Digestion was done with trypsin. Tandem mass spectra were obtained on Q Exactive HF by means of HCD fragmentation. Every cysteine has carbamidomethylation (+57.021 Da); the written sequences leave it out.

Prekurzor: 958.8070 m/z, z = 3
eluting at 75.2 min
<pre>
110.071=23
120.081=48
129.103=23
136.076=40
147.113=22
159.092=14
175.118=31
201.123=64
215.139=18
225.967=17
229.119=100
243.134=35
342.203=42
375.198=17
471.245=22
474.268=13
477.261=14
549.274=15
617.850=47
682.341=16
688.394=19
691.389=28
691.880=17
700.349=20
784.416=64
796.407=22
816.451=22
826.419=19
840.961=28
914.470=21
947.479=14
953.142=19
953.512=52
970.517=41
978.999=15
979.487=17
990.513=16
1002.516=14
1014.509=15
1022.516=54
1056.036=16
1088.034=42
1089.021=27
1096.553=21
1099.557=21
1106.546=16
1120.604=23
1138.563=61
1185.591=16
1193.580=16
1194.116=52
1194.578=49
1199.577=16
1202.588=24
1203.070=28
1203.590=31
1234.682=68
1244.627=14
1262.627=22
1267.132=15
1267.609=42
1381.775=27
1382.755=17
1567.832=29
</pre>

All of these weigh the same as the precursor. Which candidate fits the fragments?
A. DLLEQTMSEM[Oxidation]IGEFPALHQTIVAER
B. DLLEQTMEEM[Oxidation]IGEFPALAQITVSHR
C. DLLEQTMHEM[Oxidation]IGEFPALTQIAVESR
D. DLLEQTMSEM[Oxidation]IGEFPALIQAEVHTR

It is A, DLLEQTMSEM[Oxidation]IGEFPALHQTIVAER. b and y ions matched to peaks: 24 for A, 9 for B, 9 for C and 20 for D.

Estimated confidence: 0.99
Marked peaks: 229.12 b2; 1234.68 y11; 784.42 y14++; 201.12 a2; 1138.56 y20++; 1022.52 y18++; 953.51 y8; 120.08 F immonium; 617.85 y11++; 342.20 b3; 1088.03 y19++; 243.13 internal LE; 175.12 y1; 1567.83 y14; 691.39 y12++; 840.96 y15++; 1381.78 y12; 1202.59 y21++; 110.07 H immonium; 1120.60 y10-NH3; 816.45 y7; 471.25 b4; 914.47 y16++; 700.35 b6; 688.39 y6; 953.14 parent-NH3+++; 215.14 internal TI; 375.20 y3; 990.51 y18-CH4SO++; 1193.58 y21-H2O++; 1056.04 y19-CH4SO++; 682.34 b6-H2O; 979.00 y17++; 477.26 y8++; 474.27 y4